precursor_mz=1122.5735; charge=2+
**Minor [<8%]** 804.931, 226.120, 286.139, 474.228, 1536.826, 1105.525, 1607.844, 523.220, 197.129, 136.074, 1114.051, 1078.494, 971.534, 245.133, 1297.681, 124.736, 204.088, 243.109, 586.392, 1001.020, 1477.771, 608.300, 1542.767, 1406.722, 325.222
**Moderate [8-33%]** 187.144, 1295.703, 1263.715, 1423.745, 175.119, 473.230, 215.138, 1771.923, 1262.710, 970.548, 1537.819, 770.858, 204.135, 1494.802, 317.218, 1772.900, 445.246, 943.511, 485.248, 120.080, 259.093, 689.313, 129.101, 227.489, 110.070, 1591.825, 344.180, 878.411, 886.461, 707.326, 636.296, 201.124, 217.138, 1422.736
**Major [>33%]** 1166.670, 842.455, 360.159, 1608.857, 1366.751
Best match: IMDLYNQAEPVKPFLFYR
Certainty: 99%
PTMs: none
Formula: C107H158N24O27S
Calculated mass: 2243.1449 Da
Intensity explained: 56%
Backbone bonds with an ion: 12 of 17
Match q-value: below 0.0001
From protein: Interleukin-1 (IL36G, F1MYY4)
Location: 101-118
Protein's organism: Bos taurus
Neutral mass: 2243.132 Da
Residues whose order the peaks leave open: I1-M2, P10-V11, P13-L15, F16-Y17
Interpreted peaks: 120.080 [imm. F], 136.074 [imm. Y], 175.119 [y1], 197.129 [int. PV], 217.138 [a2], 243.109 [int. NQ], 245.133 [b2], 325.222 [int. PVK], 360.159 [b3], 485.248 [y3], 523.220 [int. MDLY], 636.296 [b5], 804.931 [y13^2], 842.455 [y6], 878.411 [b7], 886.461 [y14^2], 970.548 [y7], 1078.494 [b9], 1114.051 [prec-NH3^2], 1166.670 [y9], 1295.703 [y10], 1366.751 [y11], 1477.771 [y12-NH3], 1494.802 [y12], 1591.825 [y13-NH3], 1608.857 [y13], 1771.923 [y14]

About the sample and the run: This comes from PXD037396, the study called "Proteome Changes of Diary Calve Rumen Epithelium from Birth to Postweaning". organism=Bos taurus. Conditions of this sample: strain: Holstein; material: rumen epithelium. The sample was digested using trypsin. The peptide ions were fragmented by HCD; the mass spectrometer was Q Exactive HF.